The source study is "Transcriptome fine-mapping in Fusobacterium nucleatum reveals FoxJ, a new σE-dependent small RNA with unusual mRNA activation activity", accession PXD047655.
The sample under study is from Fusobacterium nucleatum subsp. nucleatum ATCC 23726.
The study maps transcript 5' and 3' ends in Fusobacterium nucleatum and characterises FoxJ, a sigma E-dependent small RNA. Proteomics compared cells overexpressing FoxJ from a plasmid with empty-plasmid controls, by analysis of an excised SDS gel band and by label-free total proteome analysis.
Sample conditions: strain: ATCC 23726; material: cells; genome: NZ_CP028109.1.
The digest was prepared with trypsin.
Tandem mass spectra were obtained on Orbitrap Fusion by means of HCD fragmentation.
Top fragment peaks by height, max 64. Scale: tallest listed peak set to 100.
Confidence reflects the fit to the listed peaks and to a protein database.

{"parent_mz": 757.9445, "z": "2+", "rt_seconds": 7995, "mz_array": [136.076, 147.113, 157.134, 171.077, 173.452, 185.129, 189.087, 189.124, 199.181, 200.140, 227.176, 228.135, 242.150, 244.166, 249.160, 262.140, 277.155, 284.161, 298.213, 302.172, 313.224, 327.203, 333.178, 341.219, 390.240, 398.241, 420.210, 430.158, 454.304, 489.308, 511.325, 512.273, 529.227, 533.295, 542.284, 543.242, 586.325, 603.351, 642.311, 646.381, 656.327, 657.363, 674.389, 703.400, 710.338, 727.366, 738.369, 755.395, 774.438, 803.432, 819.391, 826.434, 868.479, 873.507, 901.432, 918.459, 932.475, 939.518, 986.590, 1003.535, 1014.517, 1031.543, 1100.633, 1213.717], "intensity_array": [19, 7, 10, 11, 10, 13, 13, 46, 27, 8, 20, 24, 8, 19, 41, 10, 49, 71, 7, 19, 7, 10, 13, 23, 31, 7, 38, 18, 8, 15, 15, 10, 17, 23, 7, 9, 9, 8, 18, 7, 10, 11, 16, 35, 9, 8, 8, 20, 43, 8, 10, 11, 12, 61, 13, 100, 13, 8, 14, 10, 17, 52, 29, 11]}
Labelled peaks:
147.11  y1
171.08  b2-H2O
189.09  b2
228.14  VAG internal
242.15  AGL internal
262.14  y2
284.16  b3-H2O
302.17  b3
327.20  NIV internal
333.18  y3
341.22  LLN internal
398.24  NIVA internal
420.21  y4
454.30  LLNI internal
512.27  b5-NH3
533.30  y5
646.38  y6
703.40  y7
774.44  y8
873.51  y9
986.59  y10
1100.63  y11
1213.72  y12
Peptide candidates:
  STLLNIVAGLLSADK 99%
Elemental formula: C67H119N17O22 | Protein: ABC transporter, ATP-binding protein (HMPREF0397_0843, D5RCA8) | Protein positions: 45-59 | Measured neutral mass: 1513.874 Da | Order not fixed by the main ion series: S1-T2
Further peaks fit a co-eluting peptide: YLIVNAEDILAIIG/2 at m/z 758.94, with y2 189.12, b2 277.16, b3 390.24, b4 489.31, b5 603.35, b6 674.39, b7 803.43, b8 918.46, b9 1031.54